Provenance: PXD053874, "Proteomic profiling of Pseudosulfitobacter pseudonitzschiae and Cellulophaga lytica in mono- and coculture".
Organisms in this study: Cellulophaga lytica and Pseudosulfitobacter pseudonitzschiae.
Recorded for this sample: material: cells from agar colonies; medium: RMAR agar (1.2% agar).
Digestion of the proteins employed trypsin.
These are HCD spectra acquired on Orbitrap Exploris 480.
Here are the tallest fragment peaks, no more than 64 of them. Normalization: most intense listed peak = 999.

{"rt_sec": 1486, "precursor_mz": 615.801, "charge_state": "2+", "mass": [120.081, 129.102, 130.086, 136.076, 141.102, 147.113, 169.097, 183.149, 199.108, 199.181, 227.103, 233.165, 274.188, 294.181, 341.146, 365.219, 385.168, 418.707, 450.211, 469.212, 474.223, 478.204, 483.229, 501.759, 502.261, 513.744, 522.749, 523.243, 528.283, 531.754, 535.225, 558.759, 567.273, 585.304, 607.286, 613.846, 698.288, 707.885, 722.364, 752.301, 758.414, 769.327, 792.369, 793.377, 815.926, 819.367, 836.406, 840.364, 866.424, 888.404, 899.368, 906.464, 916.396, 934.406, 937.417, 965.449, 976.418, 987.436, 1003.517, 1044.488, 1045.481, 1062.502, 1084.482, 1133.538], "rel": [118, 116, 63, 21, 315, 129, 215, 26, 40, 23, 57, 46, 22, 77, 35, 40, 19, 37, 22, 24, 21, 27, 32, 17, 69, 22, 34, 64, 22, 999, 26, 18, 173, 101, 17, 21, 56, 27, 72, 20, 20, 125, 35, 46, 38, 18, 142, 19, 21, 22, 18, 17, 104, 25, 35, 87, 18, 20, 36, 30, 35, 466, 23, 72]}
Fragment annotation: y1 +K at 147.113, y2 +F at 294.181, y3 +A at 365.219, y4 +Y at 528.283, y5 +G at 585.304, y6 +H at 722.364, y7 +N at 836.406, y7^2 at 418.707, y8 +E at 965.449, y8^2 at 483.229, y9 +P at 1062.502, y9^2 at 531.754, y10 +A at 1133.538, y10^2 at 567.273, b2 +PA at 169.097, b9 at 937.417, b9^2 at 469.212, b10 +F at 1084.482, y1-18 at 129.102, y1-17 at 130.086, y8-18^2 at 474.223, y9-18 at 1044.488, y9-17 at 1045.481, y9-18^2 at 522.749, y9-17^2 at 523.243, y10-17^2 at 558.759, a2 at 141.102, parent-17^2 at 607.286, int(PE-28) at 199.108, int(PE) at 227.103, int(PEN) at 341.146, int(PENH) at 478.204, int(PENHG) at 535.225, int(PENHGY) at 698.288, F immonium at 120.081, Y immonium at 136.076
Call: PAPENHGYAFK
Match confidence: near certain, 99%
Modifications: none
Chemical formula: C57H79N15O16
Share of listed intensity explained: 81%
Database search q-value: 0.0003
Protein match: Multifunctional fusion protein (fabZ, F0RCQ3)
Taxon: Cellulophaga lytica
Measured neutral mass: 1229.587 Da
Specificity: one end was not made by the enzyme
Residues the ladder does not order: none